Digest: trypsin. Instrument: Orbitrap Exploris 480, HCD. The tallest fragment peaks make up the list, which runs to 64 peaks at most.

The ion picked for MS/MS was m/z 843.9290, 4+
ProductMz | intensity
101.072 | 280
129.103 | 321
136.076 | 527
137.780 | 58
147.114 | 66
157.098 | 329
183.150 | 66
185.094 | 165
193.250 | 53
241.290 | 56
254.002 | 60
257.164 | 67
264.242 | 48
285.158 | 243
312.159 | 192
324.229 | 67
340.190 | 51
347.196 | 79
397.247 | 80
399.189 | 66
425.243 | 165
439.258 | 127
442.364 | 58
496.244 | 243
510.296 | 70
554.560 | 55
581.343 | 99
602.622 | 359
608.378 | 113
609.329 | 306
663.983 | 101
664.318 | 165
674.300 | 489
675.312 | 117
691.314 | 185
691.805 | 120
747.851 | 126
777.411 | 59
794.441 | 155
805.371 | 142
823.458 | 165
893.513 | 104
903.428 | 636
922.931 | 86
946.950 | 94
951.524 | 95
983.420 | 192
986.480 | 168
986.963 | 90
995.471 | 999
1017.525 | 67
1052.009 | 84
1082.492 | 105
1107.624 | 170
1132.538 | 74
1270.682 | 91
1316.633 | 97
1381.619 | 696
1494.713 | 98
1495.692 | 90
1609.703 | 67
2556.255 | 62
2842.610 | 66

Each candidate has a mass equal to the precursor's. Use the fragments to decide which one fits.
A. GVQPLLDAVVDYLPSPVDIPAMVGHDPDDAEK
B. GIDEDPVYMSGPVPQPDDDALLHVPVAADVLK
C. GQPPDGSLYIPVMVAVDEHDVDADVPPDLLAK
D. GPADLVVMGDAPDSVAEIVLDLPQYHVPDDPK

Candidate A. Matched b and y ions by option: 24 for A, 2 for B, 1 for C and 3 for D.

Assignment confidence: 99%
Labelled peaks: 147.114 y1, 347.196 y3, 674.300 y6, 983.420 y9, 1082.492 y10, 1381.619 y13, 691.314 y13(2+), 1494.713 y14, 747.851 y14(2+), 1609.703 y15, 805.371 y15(2+), 903.428 y17(2+), 602.622 y17(3+), 946.950 y18(2+), 995.471 y19(2+), 663.983 y19(3+), 1052.009 y20(2+), 157.098 b2, 285.158 b3, 608.378 b6, 794.441 b8, 893.513 b9, 1107.624 b11, 1270.682 b12, 986.480 y19-18(2+), 986.963 y19-17(2+), 1316.633 y25-18(2+), 777.411 b8-17, 129.103 a2, 257.164 a3, 185.094 int PS, 312.159 int PVD, 324.229 int PLL, 399.189 int SPVD, 425.243 int PVDI, 439.258 int PLLD, 496.244 int PSPVD, 510.296 int PLLDA, 609.329 int PSPVDI, 101.072 Q immonium, 136.076 Y immonium, 664.318 y19(3+)+i